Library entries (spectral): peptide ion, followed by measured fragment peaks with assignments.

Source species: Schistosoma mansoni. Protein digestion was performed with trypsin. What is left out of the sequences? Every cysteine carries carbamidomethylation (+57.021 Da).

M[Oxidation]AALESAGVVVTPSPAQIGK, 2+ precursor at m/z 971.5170
```text
  136.074|15
  147.113|12 (y1)
  155.081|15 (b2-CH4SO)
  175.119|16
  191.085|10 (a2)
  197.129|8
  201.123|10 (internal-VT)
  204.134|10 (y2)
  219.079|60 (b2)
  226.119|13 (b3-CH4SO)
  244.166|8
  262.121|14 (a3)
  270.108|15
  290.117|62 (b3)
  297.155|36 (internal-PAQ)
  317.177|9
  317.218|10 (y3)
  359.139|9
  403.203|12 (b4)
  410.241|11 (internal-PAQI)
  414.272|26
  428.251|11 (y4-NH3)
  430.179|8
  481.240|16 (internal-PSPAQ)
  582.291|9
  594.326|21 (internal-PSPAQI)
  613.366|63 (y6)
  695.377|8
  797.451|100 (y8)
  819.676|11
  833.087|7
  898.501|46 (y9)
  997.568|25 (y10)
  1096.641|28 (y11)
  1249.639|11
  1252.725|14 (y13)
  1253.746|12
  1352.571|10
  1410.800|15 (y15)
  1433.633|8
```
Assignment confidence: near certain

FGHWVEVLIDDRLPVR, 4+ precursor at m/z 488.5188
```text
  136.074|9
  147.113|11
  149.023|11
  159.092|21 (imm. W)
  175.119|44 (y1)
  177.113|16
  183.113|10
  185.164|10
  195.088|14 (internal-GH)
  199.180|13
  201.124|14 (internal-VE-CO)
  228.134|8
  229.118|9 (internal-VE)
  255.144|8
  276.133|11
  301.140|21
  324.146|10 (b3-H2O)
  342.156|32 (b3)
  343.208|17
  371.243|15 (y3)
  381.166|8 (internal-GHW)
  458.233|14
  484.324|14 (y4)
  500.241|20 (a4)
  528.232|15 (b4)
  599.304|23 (a5)
  627.302|17 (b5)
  630.283|49
  635.376|9
  640.422|51 (y5)
  701.319|42
  755.451|100 (y6)
  756.343|28 (b6)
  853.444|25 (y7-NH3)
  862.488|12
  870.480|37 (y7)
  983.560|73 (y8)
  1096.647|97 (y9)
  1195.712|29 (y10)
  1324.759|8 (y11)
```
Assignment confidence: near certain

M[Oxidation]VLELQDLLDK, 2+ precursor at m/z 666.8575
```text
  101.071|19 (imm. Q)
  102.055|12 (imm. E)
  110.071|43
  120.081|60
  127.087|11
  129.102|41 (y1-H2O)
  130.086|20 (y1-NH3)
  136.076|62
  147.113|29 (y1)
  149.023|11
  155.117|42
  159.091|21
  169.097|12
  169.133|11
  173.128|31
  175.119|33
  183.113|13 (b2-CH4SO)
  197.128|15
  201.123|19
  215.139|19
  219.116|100 (a2)
  243.132|17
  244.092|11
  247.110|26 (b2)
  249.159|15
  262.139|21 (y2)
  296.197|18 (b3-CH4SO)
  333.103|10
  357.176|22 (internal-LQD)
  359.028|47
  360.194|23 (b3)
  375.224|12 (y3)
  485.283|11
  488.309|19 (y4)
  603.334|13 (y5)
  681.404|24
  844.479|17 (y7)
  973.518|19 (y8)
  1086.600|21 (y9)
  1097.486|14
```
Assignment confidence: near certain